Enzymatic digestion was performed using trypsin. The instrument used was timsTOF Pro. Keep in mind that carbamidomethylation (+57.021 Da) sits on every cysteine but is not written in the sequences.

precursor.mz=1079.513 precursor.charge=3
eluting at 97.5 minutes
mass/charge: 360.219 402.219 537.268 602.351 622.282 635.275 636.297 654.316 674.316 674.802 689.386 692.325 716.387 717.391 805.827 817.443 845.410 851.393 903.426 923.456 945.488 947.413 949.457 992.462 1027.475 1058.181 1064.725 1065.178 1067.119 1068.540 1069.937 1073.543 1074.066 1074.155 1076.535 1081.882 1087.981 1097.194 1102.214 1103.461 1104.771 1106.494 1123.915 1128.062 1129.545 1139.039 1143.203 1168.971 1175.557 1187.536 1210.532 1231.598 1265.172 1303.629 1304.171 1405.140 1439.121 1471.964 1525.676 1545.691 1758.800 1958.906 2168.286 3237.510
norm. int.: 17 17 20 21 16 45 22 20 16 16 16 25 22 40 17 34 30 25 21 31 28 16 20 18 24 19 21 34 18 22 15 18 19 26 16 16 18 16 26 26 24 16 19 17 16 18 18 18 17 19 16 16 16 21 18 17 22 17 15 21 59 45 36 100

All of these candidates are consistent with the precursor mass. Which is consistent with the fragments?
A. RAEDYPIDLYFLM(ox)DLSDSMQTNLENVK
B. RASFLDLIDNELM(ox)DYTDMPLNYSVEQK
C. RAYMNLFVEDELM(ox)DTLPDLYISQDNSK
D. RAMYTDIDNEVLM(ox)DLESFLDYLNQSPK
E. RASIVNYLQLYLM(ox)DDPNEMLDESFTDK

Answer: A

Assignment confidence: confident, 98%
Matched peaks: 360.219 (y3) | 602.351 (y5) | 716.387 (y6) | 817.443 (y7) | 945.488 (y8) | 1076.535 (y9) | 1139.039 (y19++) | 1027.475 (y26+++) | 635.275 (b5) | 845.410 (b7) | 1073.543 (b9) | 537.268 (b9++) | 692.325 (b11++) | 1758.800 (b14) | 1958.906 (b16) | 1210.532 (b20++) | 1439.121 (b24++) | 1545.691 (b26++) | 674.316 (y12-H2O++) | 674.802 (y12-NH3++) | 992.462 (y17-NH3++) | 1187.536 (y20-H2O++)